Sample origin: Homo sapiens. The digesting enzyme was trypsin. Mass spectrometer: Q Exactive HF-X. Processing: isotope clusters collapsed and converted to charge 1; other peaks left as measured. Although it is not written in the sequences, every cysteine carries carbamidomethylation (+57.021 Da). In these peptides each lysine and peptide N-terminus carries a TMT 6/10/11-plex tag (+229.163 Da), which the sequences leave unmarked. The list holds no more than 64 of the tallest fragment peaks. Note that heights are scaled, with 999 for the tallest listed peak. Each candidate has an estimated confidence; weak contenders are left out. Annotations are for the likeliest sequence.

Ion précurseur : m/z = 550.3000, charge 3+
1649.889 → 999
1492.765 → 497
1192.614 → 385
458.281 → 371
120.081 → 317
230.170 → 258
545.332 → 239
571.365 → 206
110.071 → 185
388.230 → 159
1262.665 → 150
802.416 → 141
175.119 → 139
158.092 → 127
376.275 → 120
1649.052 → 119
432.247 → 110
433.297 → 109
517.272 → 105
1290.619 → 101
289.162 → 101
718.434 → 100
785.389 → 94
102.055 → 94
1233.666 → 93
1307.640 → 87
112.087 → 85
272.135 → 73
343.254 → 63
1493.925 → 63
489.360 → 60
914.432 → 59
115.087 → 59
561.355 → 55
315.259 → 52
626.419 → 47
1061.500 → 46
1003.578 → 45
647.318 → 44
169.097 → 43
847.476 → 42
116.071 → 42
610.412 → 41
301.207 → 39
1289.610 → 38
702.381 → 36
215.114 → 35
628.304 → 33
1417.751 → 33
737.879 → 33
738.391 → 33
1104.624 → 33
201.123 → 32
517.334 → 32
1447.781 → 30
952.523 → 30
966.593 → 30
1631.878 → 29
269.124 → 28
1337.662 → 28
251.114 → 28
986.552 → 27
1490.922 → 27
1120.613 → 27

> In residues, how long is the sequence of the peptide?
A total of 12 residues.

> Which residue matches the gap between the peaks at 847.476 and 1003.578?
Observed difference: 156.102. Matching residue: arginine (R). Residue mass: 156.101.

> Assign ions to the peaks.
y1 +R (175.119), y3 +GG (289.162), y4 +V (388.230), y5 +E (517.272), y7 +RE (802.416), b1 +I (343.254), b2 +D (458.281), b3 +L (571.365), b4 +F (718.434), b5 +E (847.476), b6 +R (1003.578), b10 (1417.751), y1-NH3 (158.092), y2-NH3 (215.114), y3-NH3 (272.135), y6-H2O (628.304), y7-NH3 (785.389), y8-NH3 (914.432), y9-NH3 (1061.500), y11-NH3 (1289.610), b6-NH3 (986.552), a1 (315.259), E immonium (102.055), R-NH3 immonium (112.087), F immonium (120.081), tag ion (230.170)

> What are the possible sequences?
IDLFEREEVGGR (near certain, 99%)

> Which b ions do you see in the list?
b1, b2, b3, b4, b5, b6 and b10.

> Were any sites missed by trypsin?
Yes; the enzyme missed 1, after R6.